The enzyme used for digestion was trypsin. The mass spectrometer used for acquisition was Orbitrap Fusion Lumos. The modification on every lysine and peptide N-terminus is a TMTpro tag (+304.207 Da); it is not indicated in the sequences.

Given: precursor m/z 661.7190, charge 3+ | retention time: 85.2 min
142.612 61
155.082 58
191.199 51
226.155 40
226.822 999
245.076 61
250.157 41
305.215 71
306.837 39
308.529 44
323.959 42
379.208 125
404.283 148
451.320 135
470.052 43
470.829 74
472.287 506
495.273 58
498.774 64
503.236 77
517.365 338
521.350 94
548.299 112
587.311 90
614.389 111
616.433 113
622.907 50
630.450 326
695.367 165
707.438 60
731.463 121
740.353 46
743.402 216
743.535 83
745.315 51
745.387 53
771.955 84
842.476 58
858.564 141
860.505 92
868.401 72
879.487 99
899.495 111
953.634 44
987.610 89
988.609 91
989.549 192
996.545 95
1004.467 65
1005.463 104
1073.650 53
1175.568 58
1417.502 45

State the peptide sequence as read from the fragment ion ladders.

Taking the precursor at m/z 661.7190 with its charge of 3+, we get a neutral mass of 1982.135 Da.

y ladder, starting at 19.018 for water plus a proton, read from the C-terminus:
y(n) 472.287: +453.269 = unidentified residues
y(n) 587.311: +115.024 = D
y(n) 743.402: +156.091 = possibly R, or G + V
y(n) 842.476: +99.074 = V
y(n) 899.495: +57.019 = G
y(n) 996.545: +97.050 = P
From the end of the y ladder to the whole peptide (MH+): 986.60 = unidentified residues

Take a proton (1.007) as the start and read the b series from the N-terminus:
b1 404.283: +403.276 = V with the terminal +304.21
b2 517.365: +113.082 = L/I
b3 630.450: +113.085 = L/I
b4 743.535: +113.085 = L/I
b5 858.564: +115.029 = D
b6 987.610: +129.046 = E

Reading, N- to C-terminus: VLLLDEPGV[156.091 Da]D[453.269 Da] (unresolved stretches are given as masses). L is written for L/I.

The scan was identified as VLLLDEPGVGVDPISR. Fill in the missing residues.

156.091 Da is GV, whose residues add up to 156.090.
453.269 Da is PISR, whose residues add up to 453.270.
Its calculated mass is 1982.137 Da, and the precursor gives 1982.135.

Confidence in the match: near certain
Explained peaks: {"y4+": 472.29, "y5+ +D": 587.31, "y7+ +GV": 743.40, "y8+ +V": 842.48, "y9+ +G": 899.50, "y10+ +P": 996.55, "y10++": 498.77, "b1+ +V": 404.28, "b2+ +L": 517.37, "b3+ +L": 630.45, "b4+ +L": 743.54, "b5+ +D": 858.56, "b6+ +E": 987.61, "cleaved tag": 305.22, "b6+ iso1": 988.61}